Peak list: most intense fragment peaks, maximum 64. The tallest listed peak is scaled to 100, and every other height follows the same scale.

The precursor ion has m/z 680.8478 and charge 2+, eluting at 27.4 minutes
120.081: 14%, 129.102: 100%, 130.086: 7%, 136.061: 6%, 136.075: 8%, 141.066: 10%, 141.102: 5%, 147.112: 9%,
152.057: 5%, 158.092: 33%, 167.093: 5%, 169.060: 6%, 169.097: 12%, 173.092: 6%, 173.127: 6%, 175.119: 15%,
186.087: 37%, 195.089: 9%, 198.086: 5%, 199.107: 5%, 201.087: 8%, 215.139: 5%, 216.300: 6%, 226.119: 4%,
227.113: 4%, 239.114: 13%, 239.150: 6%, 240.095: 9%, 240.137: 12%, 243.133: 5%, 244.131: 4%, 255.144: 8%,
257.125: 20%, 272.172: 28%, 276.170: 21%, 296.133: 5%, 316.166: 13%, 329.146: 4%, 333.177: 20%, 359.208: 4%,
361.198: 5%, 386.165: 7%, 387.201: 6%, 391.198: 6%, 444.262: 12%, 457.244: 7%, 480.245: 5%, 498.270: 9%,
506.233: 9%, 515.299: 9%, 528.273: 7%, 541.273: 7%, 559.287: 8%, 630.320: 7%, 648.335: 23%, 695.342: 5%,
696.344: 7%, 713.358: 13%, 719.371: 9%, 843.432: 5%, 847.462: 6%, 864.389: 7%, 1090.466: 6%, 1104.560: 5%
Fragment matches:
147.112 y1 +K
648.335 y5
719.371 y6 +A
243.133 b2 +EL
528.273 b4 +ER
713.358 b6 +NA
129.102 y1-H2O
130.086 y1-NH3
630.320 y5-H2O
695.342 b6-H2O
215.139 a2
Proposed peptide: ELERNAMLQEK
Probability: 80%
Observed mass: 1359.681 Da

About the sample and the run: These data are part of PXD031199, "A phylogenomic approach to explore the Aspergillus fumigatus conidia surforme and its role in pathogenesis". The sample: material: conidial surface peptides (trypsin shaving); medium: potato dextrose agar. Cleaved with trypsin. The mass spectrometer was Q Exactive HF.